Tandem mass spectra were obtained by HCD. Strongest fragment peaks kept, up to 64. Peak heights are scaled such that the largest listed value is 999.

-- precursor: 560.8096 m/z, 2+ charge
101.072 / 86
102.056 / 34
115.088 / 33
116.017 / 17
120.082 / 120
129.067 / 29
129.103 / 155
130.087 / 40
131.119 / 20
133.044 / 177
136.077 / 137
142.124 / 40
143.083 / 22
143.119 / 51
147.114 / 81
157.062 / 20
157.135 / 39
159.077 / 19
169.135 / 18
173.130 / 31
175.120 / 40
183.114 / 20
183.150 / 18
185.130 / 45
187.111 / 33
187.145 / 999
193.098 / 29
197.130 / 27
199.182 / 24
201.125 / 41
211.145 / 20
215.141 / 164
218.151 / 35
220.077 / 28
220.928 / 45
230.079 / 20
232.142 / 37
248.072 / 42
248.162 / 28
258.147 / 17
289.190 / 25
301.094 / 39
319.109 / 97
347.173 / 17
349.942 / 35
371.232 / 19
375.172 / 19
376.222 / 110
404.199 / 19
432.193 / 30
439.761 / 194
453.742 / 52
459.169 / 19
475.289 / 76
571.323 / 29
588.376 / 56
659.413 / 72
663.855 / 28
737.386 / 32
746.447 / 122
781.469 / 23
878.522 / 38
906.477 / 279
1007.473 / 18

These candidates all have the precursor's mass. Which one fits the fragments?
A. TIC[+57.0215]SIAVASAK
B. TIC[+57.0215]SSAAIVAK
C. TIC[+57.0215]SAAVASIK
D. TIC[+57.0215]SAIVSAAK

D. Matched b and y ions per candidate: 10 for A, 8 for B, 8 for C and 12 for D.

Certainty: confident, 99%
Identified fragments:
y(1) 147.114
y(2) 218.151
y(3) 289.190
y(4) 376.222
y(5) 475.289
y(6) 588.376
y(7) 659.413
y(8) 746.447
y(9) 906.477
y(9)^2 453.742
b(2) 215.141
b(3) 375.172
y(1)-H2O 129.103
y(1)-NH3 130.087
y(2)-NH3 201.125
b(2)-H2O 197.130
a(2) 187.145
internal AA-CO 115.088
internal AA 143.083
internal AI-CO 157.135
internal SA 159.077
internal AI 185.130
internal VS 187.111
internal C[+57.0215]S-CO 220.077
internal C[+57.0215]S 248.072
internal VSA 258.147
internal C[+57.0215]SA 319.109
internal SAIV 371.232
internal IC[+57.0215]SA 432.193
Imm-C(cam) 133.044